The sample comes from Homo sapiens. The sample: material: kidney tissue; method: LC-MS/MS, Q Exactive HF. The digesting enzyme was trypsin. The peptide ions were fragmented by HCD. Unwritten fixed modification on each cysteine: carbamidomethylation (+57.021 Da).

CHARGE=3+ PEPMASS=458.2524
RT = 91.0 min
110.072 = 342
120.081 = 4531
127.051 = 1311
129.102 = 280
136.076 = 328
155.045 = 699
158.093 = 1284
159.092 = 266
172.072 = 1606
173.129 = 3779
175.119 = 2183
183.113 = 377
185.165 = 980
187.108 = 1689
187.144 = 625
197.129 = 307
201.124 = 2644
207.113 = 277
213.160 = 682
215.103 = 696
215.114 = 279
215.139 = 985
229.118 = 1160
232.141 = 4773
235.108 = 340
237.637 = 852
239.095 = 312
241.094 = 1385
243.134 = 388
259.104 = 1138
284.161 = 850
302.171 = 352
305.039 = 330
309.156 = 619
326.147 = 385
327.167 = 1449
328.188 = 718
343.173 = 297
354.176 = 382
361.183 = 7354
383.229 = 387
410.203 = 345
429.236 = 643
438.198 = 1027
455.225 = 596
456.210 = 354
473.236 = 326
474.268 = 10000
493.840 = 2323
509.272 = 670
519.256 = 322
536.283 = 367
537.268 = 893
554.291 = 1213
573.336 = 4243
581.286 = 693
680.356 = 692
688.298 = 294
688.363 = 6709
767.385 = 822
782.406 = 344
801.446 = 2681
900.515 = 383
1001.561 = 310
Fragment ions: b2-NH3 = 155.045; y1-NH3 = 158.093; b2 = 172.072; internal SL-CO = 173.129; y1 = 175.119; internal SL-H2O = 183.113; internal VL-CO = 185.165; internal DV-CO = 187.108; internal LT-CO = 187.144; internal LT-H2O = 197.129; internal SL = 201.124; internal VL = 213.160; internal DV = 215.103; y2-NH3 = 215.114; internal LT = 215.139; internal LD = 229.118; y2 = 232.141; y4^2 = 237.637; b3-H2O = 241.094; internal LE = 243.134; b3 = 259.104; internal SLT-H2O = 284.161; internal SLT = 302.171; internal VLD = 328.188; y3-H2O = 343.173; b4-H2O = 354.176; y3 = 361.183; internal TVLD = 429.236; b5-H2O = 455.225; b5-NH3 = 456.210; b5 = 473.236; y4 = 474.268; b6-H2O = 554.291; y5 = 573.336; y6 = 688.363; b8-H2O = 782.406; y7 = 801.446; y8 = 900.515; y9 = 1001.561
Peptide call: GNSLTVLDVLEGR
P(correct): 0.99
Modifications: none
Chemical formula: C58H101N17O21
Theoretical neutral mass: 1371.7358 Da
Source protein: von Willebrand factor A domain-containing protein 8 (VWA8, A3KMH1)
Organism: Homo sapiens
Precursor neutral mass: 1371.735 Da